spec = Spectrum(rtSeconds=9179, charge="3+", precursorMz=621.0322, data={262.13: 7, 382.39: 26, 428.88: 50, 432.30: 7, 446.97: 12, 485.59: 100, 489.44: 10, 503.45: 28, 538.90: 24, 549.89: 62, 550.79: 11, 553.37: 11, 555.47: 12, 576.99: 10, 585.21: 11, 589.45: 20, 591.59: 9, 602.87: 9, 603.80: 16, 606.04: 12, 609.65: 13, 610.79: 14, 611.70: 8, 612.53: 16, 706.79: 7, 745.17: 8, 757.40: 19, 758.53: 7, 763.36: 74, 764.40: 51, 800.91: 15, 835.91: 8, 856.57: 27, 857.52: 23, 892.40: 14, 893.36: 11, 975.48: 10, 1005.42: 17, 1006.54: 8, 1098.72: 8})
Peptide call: (tmt)-VFIPAVIEPSFGISR
Estimated probability: 99%
Modified residues: a TMT 6/10/11-plex tag on the N-terminus
Elemental formula: C86[13C]4H142N19[15N]O22
Monoisotopic mass: 1860.0712 Da
Precursor error: +1.9 ppm
Backbone bonds with an ion: 7 of 14
Measured neutral mass: 1860.075 Da
Order not shown by the fragments: V1-I3, P4-A5, P9-F11, G12-I13, S14-R15
Annotated peaks: 485.59 = b7(2+), 763.36 = y7, 549.89 = b8(2+), 428.88 = b6(2+), 503.45 = y9(2+), 856.57 = b6, 382.39 = y7(2+), 589.45 = b3, 757.40 = b5, 1005.42 = y9, 800.91 = b13(2+), 892.40 = y8, 446.97 = y8(2+), 1098.72 = b8, 1006.54 = y9 isotope, 262.13 = y2, 758.53 = b5 isotope, 432.30 = y4

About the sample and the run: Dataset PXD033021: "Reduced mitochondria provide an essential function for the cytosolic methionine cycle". Sample from Paratrimastix pyriformis. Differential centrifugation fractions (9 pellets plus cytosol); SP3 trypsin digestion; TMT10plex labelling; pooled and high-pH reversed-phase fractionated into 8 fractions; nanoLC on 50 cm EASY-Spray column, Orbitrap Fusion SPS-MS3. The protease used was trypsin. Spectra were acquired by CID fragmentation; the instrument was Orbitrap Fusion. The fragment scans are low resolution (about ±0.5 m/z).